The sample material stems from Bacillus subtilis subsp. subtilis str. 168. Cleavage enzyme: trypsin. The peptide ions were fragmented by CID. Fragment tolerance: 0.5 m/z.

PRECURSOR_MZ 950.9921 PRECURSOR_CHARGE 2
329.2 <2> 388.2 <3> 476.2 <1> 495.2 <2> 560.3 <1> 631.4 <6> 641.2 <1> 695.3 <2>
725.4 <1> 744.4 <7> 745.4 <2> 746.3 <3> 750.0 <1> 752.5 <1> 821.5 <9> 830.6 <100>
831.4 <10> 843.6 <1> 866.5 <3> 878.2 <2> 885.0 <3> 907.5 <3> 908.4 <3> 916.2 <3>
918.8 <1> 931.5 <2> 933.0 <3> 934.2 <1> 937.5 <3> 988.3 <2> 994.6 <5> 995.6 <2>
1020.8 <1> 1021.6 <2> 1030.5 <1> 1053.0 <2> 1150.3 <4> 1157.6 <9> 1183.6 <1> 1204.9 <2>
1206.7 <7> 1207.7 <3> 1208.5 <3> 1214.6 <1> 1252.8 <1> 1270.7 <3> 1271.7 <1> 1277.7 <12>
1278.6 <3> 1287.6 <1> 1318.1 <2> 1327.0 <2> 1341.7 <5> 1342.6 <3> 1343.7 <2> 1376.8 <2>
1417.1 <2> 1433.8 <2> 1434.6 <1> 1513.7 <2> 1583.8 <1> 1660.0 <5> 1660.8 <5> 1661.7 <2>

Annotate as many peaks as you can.
388.2 = y4, 560.3 = y6, 631.4 = y7, 744.4 = y8, 907.5 = y9, 1206.7 = y12, 1277.7 = y13, 1433.8 = y15, 830.6 = y17++, 994.6 = b10, 1157.6 = b11, 1270.7 = b12, 1341.7 = b13, 821.5 = y17-H2O++, 745.4 = y8 isotope, 995.6 = b10 isotope, 1207.7 = y12 isotope, 1271.7 = b12 isotope, 1278.6 = y13 isotope, 1342.6 = b13 isotope, 1434.6 = y15 isotope

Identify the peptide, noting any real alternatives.
LQPEGVAGELYIAGDGVGR, confident, 99%

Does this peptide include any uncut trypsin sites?
None were missed.

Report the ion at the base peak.
That peak, m/z 830.6, is y17++: the last 17 residues (PEGVAGELYIAGDGVGR), charge 2+.

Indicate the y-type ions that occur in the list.
y4, y6, y7, y8, y9, y12, y13, y15 and y17.

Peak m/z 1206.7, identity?
The ion observed at m/z 1206.7 is y12. It represents the last 12 residues (GELYIAGDGVGR), charge 1+.